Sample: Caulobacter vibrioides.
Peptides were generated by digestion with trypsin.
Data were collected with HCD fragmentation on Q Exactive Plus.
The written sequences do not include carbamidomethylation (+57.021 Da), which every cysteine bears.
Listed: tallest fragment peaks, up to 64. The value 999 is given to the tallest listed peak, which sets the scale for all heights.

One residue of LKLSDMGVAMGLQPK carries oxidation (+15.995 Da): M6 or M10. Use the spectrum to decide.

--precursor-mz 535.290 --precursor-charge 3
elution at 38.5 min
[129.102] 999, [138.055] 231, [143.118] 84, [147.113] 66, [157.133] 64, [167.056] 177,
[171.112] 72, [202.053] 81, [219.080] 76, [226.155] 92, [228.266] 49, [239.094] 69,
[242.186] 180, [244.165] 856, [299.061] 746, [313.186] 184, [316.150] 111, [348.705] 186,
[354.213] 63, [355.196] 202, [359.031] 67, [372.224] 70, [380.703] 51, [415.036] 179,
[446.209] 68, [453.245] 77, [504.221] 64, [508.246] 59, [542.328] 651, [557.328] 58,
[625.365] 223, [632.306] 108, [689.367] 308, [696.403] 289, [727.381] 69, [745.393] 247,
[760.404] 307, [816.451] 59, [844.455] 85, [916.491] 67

The modification is located at M10, i.e. LKLSDMGVAM(+15.99)GLQPK. The signal assigned to y6 at 689.367, b7 at 745.393 and y7 at 760.404 is compatible with M10 and not with M6.

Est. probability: 99%
Annotation: 129.102 [y1-H2O], 143.118 [VA-CO internal], 147.113 [y1], 171.112 [VA internal], 219.080 [AM(+15.99) internal], 226.155 [y2-H2O], 242.186 [b2], 244.165 [y2], 316.150 [LSD internal], 348.705 [y7-CH4SO²⁺], 354.213 [y3-H2O], 355.196 [y3-NH3], 372.224 [y3], 380.703 [y7²⁺], 446.209 [M(+15.99)GLQ internal], 542.328 [y5], 557.328 [b5], 625.365 [y6-CH4SO], 689.367 [y6], 696.403 [y7-CH4SO], 727.381 [b7-H2O], 745.393 [b7], 760.404 [y7], 844.455 [b8], 916.491 [y9]